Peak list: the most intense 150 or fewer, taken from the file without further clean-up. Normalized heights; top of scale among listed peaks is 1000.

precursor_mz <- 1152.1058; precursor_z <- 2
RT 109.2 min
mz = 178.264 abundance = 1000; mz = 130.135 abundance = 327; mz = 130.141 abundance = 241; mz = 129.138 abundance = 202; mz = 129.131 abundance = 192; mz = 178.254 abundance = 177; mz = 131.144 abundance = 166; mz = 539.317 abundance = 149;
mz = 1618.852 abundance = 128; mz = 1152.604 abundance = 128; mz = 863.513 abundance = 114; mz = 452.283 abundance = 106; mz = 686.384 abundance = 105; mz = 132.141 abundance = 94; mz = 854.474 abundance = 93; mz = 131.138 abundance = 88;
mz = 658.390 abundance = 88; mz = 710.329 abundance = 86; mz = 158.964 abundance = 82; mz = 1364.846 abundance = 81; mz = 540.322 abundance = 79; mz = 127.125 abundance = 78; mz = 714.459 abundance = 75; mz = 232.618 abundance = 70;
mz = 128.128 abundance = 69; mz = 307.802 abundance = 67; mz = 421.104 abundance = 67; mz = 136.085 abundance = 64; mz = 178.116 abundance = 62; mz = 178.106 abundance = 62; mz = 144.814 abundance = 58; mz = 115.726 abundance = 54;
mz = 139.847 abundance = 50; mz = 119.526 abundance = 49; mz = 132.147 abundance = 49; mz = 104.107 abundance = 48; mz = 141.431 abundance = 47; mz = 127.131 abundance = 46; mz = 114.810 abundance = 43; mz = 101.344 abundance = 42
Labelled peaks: 863.513 -> y7, 452.283 -> b1, 539.317 -> b2, 686.384 -> b3, 854.474 -> b5, 658.390 -> a3, 127.125 -> tag reporter, 127.131 -> tag reporter, 128.128 -> tag reporter, 129.131 -> tag reporter, 129.138 -> tag reporter, 130.135 -> tag reporter, 130.141 -> tag reporter, 131.138 -> tag reporter, 131.144 -> tag reporter, 132.141 -> tag reporter, 132.147 -> tag reporter, 540.322 -> b2 iso1
ID: (+304.21)-FSFPAPSSEADVFFPVVR [0.90]
PTMs: a TMTpro tag on the N-terminus
Chemical formula: C104[13C]7H160N22[15N]2O29
Mass error: +0.5 ppm
Explained intensity: 47%
Cleavages seen: 5 of 17
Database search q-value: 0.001
Protein match: AHNAK nucleoprotein 2 (Ahnak2, A0A7N9VR94)

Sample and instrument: Derived from Mus musculus. Sample details: material: heart. Enzymatic digestion was performed using trypsin. Spectra were recorded on Orbitrap Fusion Lumos using HCD fragmentation.